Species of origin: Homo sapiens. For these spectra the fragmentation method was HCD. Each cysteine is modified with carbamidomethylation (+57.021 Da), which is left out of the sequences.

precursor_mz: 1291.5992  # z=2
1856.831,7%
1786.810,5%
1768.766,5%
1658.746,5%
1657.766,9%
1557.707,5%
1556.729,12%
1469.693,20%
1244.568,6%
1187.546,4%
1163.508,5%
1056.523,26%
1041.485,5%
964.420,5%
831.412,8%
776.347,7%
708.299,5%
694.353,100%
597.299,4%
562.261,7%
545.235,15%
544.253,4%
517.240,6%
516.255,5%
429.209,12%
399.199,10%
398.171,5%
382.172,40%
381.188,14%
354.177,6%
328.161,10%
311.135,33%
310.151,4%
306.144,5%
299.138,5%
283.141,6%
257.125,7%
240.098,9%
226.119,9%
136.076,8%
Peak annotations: y4 (429.21); y6 +PA (597.30); y7 +P (694.35); y8 +H (831.41); y10 +PQ (1056.52); y14 (1469.69); y15 +S (1556.73); y16 +T (1657.77); b2 +QQ (257.13); b3 +A (328.16); b4 +A (399.20); b5 +Y (562.26); b19++ (1041.49); b2-NH3 (240.10); b3-H2O (310.15); b3-NH3 (311.14); b4-H2O (381.19); b4-NH3 (382.17); b5-H2O (544.25); b5-NH3 (545.24); b6-NH3 (708.30); internal-PQ (226.12); internal-PQG (283.14); internal-AAY (306.14); internal-APQG (354.18); internal-AYY (398.17); imm(Y) (136.08)
Candidate sequences:
1. QQAAYYAQTSPQGMPQHPPAPQGQ as its M+1 isotope, 90%
Modifications: none
Elemental formula: C112H165N33O36S
Calculated monoisotopic mass: 2580.1816 Da
Observed mass: 2581.184 Da (M+1 peak)